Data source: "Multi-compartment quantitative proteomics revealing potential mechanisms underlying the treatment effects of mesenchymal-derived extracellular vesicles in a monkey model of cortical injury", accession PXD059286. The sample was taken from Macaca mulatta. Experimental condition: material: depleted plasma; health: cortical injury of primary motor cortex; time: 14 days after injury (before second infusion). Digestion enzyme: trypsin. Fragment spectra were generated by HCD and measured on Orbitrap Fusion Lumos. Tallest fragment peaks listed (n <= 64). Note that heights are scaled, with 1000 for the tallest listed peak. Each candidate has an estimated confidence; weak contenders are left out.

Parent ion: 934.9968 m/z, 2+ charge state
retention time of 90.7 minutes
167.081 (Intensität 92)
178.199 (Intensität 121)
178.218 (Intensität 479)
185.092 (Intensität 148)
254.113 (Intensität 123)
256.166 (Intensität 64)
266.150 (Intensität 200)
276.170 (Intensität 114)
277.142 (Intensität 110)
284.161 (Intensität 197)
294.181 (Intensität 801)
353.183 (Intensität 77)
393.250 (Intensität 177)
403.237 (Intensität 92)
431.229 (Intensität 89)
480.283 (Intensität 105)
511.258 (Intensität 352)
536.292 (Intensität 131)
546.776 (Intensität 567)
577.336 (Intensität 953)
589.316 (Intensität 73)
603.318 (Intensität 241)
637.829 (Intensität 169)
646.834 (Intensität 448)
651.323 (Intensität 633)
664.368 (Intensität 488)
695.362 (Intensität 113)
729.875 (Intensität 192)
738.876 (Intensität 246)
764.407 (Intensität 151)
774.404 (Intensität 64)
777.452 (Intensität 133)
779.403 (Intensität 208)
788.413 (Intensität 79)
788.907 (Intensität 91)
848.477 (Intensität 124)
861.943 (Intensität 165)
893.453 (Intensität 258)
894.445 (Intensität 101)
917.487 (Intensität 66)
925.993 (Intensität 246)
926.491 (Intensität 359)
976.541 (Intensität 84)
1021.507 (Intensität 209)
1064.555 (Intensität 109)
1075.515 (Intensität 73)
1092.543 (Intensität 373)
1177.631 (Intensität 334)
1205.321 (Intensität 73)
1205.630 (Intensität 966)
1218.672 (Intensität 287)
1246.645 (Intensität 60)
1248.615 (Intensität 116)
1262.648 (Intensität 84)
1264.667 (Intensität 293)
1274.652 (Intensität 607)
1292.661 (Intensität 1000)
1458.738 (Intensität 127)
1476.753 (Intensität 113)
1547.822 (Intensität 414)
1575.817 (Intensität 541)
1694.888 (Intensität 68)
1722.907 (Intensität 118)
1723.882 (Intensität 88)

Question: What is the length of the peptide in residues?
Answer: Its length is 16 residues.

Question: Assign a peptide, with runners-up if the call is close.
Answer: HRLEDIEQALSPSVFK [secure, 99%]

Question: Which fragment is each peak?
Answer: 294.181 is y2, 393.250 is y3, 480.283 is y4, 577.336 is y5, 664.368 is y6, 777.452 is y7, 976.541 is y9, 1218.672 is y11, 536.292 is b4, 651.323 is b5, 764.407 is b6, 893.453 is b7, 1021.507 is b8, 511.258 is b8²⁺, 1092.543 is b9, 546.776 is b9²⁺, 1205.630 is b10, 603.318 is b10²⁺, 1292.661 is b11, 646.834 is b11²⁺, 695.362 is b12²⁺, 1476.753 is b13, 738.876 is b13²⁺, 1575.817 is b14, 788.413 is b14²⁺, 861.943 is b15²⁺, 276.170 is y2-H2O, 277.142 is b2-NH3, 1075.515 is b9-NH3, 1274.652 is b11-H2O, 637.829 is b11-H2O²⁺, 1458.738 is b13-H2O, 729.875 is b13-H2O²⁺, 779.403 is b14-H2O²⁺, 1064.555 is a9, 1177.631 is a10, 1264.667 is a11, 1547.822 is a14, 925.993 is precursor-H2O²⁺, 926.491 is precursor-NH3²⁺, 167.081 is SP-H2O internal, 185.092 is SP internal, 266.150 is PSV-H2O internal, 284.161 is PSV internal, 431.229 is PSVF internal

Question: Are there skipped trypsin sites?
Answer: 1: after R2.

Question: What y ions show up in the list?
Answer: y2, y3, y4, y5, y6, y7, y9 and y11.

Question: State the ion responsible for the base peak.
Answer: Identity of m/z 1292.661: b11 - the first 11 residues (HRLEDIEQALS), charge 1+.

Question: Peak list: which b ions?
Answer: b4, b5, b6, b7, b8, b9, b10, b11, b12, b13, b14 and b15.